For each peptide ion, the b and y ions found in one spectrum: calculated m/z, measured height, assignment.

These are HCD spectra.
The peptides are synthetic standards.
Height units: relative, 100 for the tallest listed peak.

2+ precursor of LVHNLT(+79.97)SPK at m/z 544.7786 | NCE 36
147.11:43% y1;
213.16:14% b2;
244.17:100% y2;
331.20:23% y3;
350.22:50% b3;
464.26:24% b4

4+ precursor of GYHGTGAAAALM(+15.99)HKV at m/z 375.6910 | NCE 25
118.09:4% y1;
246.18:11% y2;
258.61:3% b5 2+;
262.48:2% y7 3+;
286.16:6% y8 3+;
309.84:3% y9 3+;
322.18:15% y5 2+;
322.64:4% b7 2+;
357.70:63% y6 2+;
358.15:10% b3;
383.24:14% y3;
393.22:100% y7 2+;
415.17:8% b4;
427.22:6% y13 3+;
428.74:87% y8 2+;
464.26:9% y9 2+;
481.58:3% y14 3+;
492.77:11% y10 2+;
516.22:9% b5;
530.28:17% y4;
573.24:34% b6;
643.36:20% y5;
644.28:28% b7;
714.40:28% y6;
785.43:5% y7

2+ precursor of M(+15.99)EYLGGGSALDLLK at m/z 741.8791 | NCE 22
147.11:9% y1;
260.20:7% y2;
277.09:45% b2;
373.28:6% y3;
440.15:83% b3;
488.31:8% y4;
553.23:49% b4;
601.39:4% y5;
603.84:6% y12 2+;
610.25:12% b5;
667.28:5% b6;
672.43:5% y6;
759.46:5% y7;
811.33:2% b8;
816.48:10% y8;
873.50:23% y9;
882.37:2% b9;
930.53:100% y10;
995.45:3% b10;
1043.61:42% y11;
1110.48:3% b11;
1206.67:20% y12;
1223.56:3% b12;
1335.72:1% y13;
1336.65:5% b13

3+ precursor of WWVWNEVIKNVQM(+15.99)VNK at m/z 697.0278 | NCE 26
147.11:6% y1;
261.16:5% y2;
373.17:24% b2;
472.23:6% b3;
488.77:2% y8 2+;
594.84:2% y10 2+;
635.32:2% y5;
659.36:6% y11 2+;
716.38:10% y12 2+;
809.42:45% y13 2+;
848.43:5% y7;
858.96:100% y14 2+;
952.00:26% y15 2+;
971.99:19% b15 2+;
976.52:6% y8;
1089.61:3% y9

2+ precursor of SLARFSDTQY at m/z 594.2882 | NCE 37
182.08:41% y1;
201.12:22% b2;
272.16:3% b3;
310.14:2% y2;
389.20:1% b7 2+;
428.26:16% b4;
439.72:2% b8 2+;
575.33:5% b5;
662.36:10% b6;
777.39:100% b7;
878.44:17% b8;
916.42:1% y7;
987.45:6% y8;
1006.50:12% b9

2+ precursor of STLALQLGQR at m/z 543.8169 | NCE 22
175.12:12% y1;
189.09:28% b2;
302.17:35% b3;
303.18:18% y2;
357.72:6% y6 2+;
360.20:72% y3;
373.21:64% b4;
393.24:4% y7 2+;
449.78:82% y8 2+;
473.28:60% y4;
486.29:33% b5;
500.30:5% y9 2+;
601.34:100% y5;
614.35:17% b6;
714.43:100% y6;
727.43:21% b7;
784.46:6% b8;
785.46:95% y7;
898.55:35% y8;
912.51:4% b9

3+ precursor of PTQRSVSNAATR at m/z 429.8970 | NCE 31
175.12:17% y1;
199.11:4% b2;
242.14:2% b4 2+;
276.17:5% y2;
285.65:5% b5 2+;
335.19:2% b6 2+;
347.20:12% y3;
378.70:3% b7 2+;
418.24:15% y4;
435.73:3% b8 2+;
481.26:7% y9 2+;
532.28:14% y5;
545.29:33% y10 2+;
570.30:2% b5;
595.82:100% y11 2+;
619.32:11% y6;
669.37:3% b6;
718.38:3% y7;
756.40:3% b7;
805.42:2% y8